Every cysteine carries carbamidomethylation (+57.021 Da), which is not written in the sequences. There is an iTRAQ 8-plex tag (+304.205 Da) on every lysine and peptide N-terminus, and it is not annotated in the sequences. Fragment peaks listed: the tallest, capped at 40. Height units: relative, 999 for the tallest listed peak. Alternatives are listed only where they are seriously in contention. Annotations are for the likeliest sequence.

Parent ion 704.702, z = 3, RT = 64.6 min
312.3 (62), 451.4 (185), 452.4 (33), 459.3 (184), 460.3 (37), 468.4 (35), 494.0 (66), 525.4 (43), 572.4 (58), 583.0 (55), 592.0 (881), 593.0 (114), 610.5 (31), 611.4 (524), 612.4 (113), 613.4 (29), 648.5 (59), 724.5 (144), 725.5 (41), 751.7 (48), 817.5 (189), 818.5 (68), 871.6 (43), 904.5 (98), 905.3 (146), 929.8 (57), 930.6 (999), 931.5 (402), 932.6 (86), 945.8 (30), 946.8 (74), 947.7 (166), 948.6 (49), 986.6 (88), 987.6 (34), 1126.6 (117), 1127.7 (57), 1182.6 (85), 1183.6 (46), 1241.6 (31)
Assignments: y1 at 451.4; y1 iso1 at 452.4; b1 at 468.4; y5 2+ at 494.0; b2 at 525.4; y7-H2O 2+ at 583.0; y7 2+ at 592.0; y2 at 611.4; y2 iso1 at 612.4; y8 2+ at 648.5; y3 at 724.5; y3 iso1 at 725.5; b10 2+ at 751.7; b4 at 817.5; b4 iso1 at 818.5; y4 at 871.6; b5 at 930.6; b5 iso1 at 931.5; y5 at 986.6; y5 iso1 at 987.6; b7 at 1126.6; b7 iso1 at 1127.7; y7 at 1182.6; y7 iso1 at 1183.6; b8 at 1241.6
Shortlist:
  YGYEIPVDM[+15.9949]LCK 0.99
PTMs: oxidation on M9 | Molecular formula: C81[13C]14H150N20[15N]2O27S2 | Explained intensity: 78% | Bonds covered: 9 of 11 | Neutral mass: 2111.084 Da

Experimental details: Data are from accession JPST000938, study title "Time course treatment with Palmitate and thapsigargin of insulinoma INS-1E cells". Sample species: Rattus rattus. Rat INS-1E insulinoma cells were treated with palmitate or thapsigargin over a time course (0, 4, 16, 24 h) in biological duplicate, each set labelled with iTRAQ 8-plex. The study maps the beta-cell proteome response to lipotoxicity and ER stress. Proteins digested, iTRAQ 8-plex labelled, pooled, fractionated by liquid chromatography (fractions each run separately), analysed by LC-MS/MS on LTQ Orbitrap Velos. Recorded for this sample: material: INS-1E insulinoma cells; strain: INS-1E. Protease: trypsin. For these measurements the instrument was LTQ Orbitrap Velos and fragmentation was done by CID. MS2 resolution: low (0.5 m/z tolerance).